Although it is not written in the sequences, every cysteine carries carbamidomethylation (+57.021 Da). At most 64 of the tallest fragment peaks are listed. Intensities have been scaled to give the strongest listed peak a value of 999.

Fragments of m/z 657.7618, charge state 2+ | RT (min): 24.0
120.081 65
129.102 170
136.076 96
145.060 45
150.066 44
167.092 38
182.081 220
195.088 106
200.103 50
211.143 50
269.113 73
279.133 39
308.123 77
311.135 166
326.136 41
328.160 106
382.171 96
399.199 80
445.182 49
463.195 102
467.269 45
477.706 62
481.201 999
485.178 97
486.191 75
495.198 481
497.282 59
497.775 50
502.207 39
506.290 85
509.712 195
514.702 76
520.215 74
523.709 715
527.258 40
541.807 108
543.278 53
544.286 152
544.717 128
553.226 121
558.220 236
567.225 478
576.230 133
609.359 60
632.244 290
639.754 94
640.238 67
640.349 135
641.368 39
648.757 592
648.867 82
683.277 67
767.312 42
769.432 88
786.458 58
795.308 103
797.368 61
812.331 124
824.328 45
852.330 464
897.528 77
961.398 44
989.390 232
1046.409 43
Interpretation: GGMDRDYGHGSY
Estimated probability: 0.99
Modified residues: none
Theoretical neutral mass: 1313.5095 Da
Cleavages seen: 7 of 11
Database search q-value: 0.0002
Taxon: Homo sapiens
Precursor neutral mass: 1313.509 Da
Order not shown by the fragments: G1-D4, R5-D6
Peak identities:
120.081 65 ?
129.102 170 ?
136.076 96 Imm-Y
145.060 45 internal GS
150.066 44 ?
167.092 38 internal GH-CO
182.081 220 y1
195.088 106 internal GH
200.103 50 ?
211.143 50 ?
269.113 73 y2
279.133 39 ?
308.123 77 y3-H2O
311.135 166 ?
326.136 41 y3
328.160 106 ?
382.171 96 ?
399.199 80 ?
445.182 49 y4-H2O
463.195 102 y4
467.269 45 ?
477.706 62 y8 2+
481.201 999 ?
485.178 97 ?
486.191 75 b9-H2O 2+
495.198 481 b9 2+
497.282 59 ?
497.775 50 ?
502.207 39 y5-H2O
506.290 85 ?
509.712 195 ?
514.702 76 b10-H2O 2+
520.215 74 y5
523.709 715 b10 2+
527.258 40 ?
541.807 108 ?
543.278 53 ?
544.286 152 ?
544.717 128 ?
553.226 121 ?
558.220 236 b11-H2O 2+
567.225 478 b11 2+
576.230 133 ?
609.359 60 ?
632.244 290 b6
639.754 94 ?
640.238 67 ?
640.349 135 ?
641.368 39 ?
648.757 592 precursor-H2O 2+
648.867 82 ?
683.277 67 y6
767.312 42 a7
769.432 88 ?
786.458 58 ?
795.308 103 b7
797.368 61 ?
812.331 124 ?
824.328 45 ?
852.330 464 b8
897.528 77 ?
961.398 44 a9
989.390 232 b9
1046.409 43 b10

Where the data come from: Taxonomy: Homo sapiens. Recorded for this sample: strain: HEK 293T; extract: chymotrypsin digest. The protein sample was treated with chymotrypsin for digestion. Instrument used: Q Exactive. Fragmentation used: HCD.